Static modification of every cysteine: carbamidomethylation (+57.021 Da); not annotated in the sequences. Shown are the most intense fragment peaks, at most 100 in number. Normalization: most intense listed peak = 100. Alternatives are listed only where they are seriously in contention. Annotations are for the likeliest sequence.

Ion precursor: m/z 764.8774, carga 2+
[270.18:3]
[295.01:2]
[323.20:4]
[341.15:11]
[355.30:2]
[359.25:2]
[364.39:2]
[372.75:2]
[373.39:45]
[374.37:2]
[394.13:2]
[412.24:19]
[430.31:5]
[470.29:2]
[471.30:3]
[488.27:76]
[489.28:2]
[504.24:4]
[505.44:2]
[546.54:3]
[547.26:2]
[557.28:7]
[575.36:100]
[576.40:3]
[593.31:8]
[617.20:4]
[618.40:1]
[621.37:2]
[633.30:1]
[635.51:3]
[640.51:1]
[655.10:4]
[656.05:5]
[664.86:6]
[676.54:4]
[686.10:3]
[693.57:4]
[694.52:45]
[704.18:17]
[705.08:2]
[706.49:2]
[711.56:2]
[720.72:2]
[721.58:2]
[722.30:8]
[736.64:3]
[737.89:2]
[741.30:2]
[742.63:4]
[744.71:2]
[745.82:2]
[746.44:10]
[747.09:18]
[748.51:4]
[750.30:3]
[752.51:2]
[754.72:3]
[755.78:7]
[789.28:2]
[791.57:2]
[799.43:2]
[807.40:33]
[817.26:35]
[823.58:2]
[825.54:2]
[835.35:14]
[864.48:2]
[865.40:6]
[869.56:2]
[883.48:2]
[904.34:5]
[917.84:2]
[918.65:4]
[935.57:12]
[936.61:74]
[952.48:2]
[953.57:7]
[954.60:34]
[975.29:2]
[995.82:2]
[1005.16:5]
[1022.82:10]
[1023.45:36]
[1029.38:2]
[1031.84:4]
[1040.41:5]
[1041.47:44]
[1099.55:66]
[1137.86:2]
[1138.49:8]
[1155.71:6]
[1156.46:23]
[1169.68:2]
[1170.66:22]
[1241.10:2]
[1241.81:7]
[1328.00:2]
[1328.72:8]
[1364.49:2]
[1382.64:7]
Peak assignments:
  575.36 b6-18
  936.61 y8
  1099.55 y9
  694.52 y6
  807.40 y7
  1170.66 y10
  412.24 b5-18
  704.18 b7-18
  835.35 b8
  341.15 b4-18
  1328.72 y12
  722.30 b7
  593.31 b6
  1382.64 y13-17
  1241.81 y11
  664.86 y12(2+)
  430.31 b5
  676.54 y6-18
  918.65 y8-18
  576.40 b6-18 isotope
  270.18 b3-18
  359.25 b4
  705.08 b7-18 isotope
Candidate: EASAAYEILSDPEK[Label:13C(6)], probability 99%
Modified residues: a heavy SILAC label on K14 | Theoretical neutral mass: 1527.7400 Da | Error: +0.2 ppm | Share of listed intensity explained: 47% | Bonds covered: 7 of 13 | Organism: Saccharomyces cerevisiae

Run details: Sample species: Saccharomyces cerevisiae. The sample: run type: fraction series; material: mother cells; time: one synchronized cell cycle from virgin G1 cells; fraction: 2. Proteolysis was carried out with trypsin. Mass spectrometer used: LTQ Orbitrap. Low-resolution MS/MS; allow 0.5 m/z on fragment masses.